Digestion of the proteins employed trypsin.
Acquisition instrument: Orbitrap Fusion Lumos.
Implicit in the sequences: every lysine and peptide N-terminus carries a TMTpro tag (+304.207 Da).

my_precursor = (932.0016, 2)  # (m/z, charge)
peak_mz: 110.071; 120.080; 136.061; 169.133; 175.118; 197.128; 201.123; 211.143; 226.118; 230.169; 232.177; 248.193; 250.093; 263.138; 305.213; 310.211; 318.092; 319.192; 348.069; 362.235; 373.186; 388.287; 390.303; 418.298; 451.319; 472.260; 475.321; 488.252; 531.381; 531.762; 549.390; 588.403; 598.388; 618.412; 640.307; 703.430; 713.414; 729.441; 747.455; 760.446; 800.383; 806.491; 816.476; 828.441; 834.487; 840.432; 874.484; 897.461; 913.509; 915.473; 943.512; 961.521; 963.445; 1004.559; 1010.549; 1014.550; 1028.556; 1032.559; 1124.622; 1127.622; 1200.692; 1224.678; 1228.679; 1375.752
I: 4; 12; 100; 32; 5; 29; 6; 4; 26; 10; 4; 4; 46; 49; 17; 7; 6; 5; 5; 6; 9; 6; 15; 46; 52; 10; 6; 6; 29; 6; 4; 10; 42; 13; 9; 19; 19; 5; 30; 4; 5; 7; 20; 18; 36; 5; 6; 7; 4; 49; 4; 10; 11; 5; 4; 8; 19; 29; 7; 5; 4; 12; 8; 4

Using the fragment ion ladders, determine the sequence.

Precursor record: m/z 932.0016 | charge 2+ | neutral mass 1861.989 Da.

b fragments, read from the N-terminus, starting with one proton (1.007):
b1 362.235: +361.228 = G with the terminal +304.21
b2 475.321: +113.086 = L/I
b3 588.403: +113.082 = L/I
b4 703.430: +115.027 = D
b5 760.446: +57.016 = G
b6 874.484: +114.038 = N
b7 961.521: +87.037 = S
b8 1032.559: +71.038 = A
b10 1228.679: +196.120 = a gap, perhaps P + V
b11 1375.752: +147.073 = F
Beyond the last b ion, up to the whole peptide (MH+, less water): 469.23 = a gap that this step does not resolve

Together the steps give GLLDGNSA<gap 196.120>F<gap 469.23>, with each open stretch written as its mass. Read L as L or I.

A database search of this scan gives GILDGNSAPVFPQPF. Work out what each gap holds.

- PV: calculated 196.121, observed 196.120
- PQPF: calculated 469.233, observed 469.23
Calculated mass 1861.990 Da; observed 1861.989 Da.

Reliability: 0.99
Fragment ions:
| m/z | ion |
|---|---|
| 120.080 | immonium F |
| 263.138 | y2 |
| 305.213 | intact tag |
| 362.235 | b1 |
| 373.186 | y3-H2O |
| 475.321 | b2 |
| 488.252 | y4 |
| 588.403 | b3 |
| 703.430 | b4 |
| 760.446 | b5 |
| 874.484 | b6 |
| 943.512 | b7-H2O |
| 961.521 | b7 |
| 1014.550 | b8-H2O |
| 1032.559 | b8 |
| 1200.692 | a10 |
| 1228.679 | b10 |
| 1375.752 | b11 |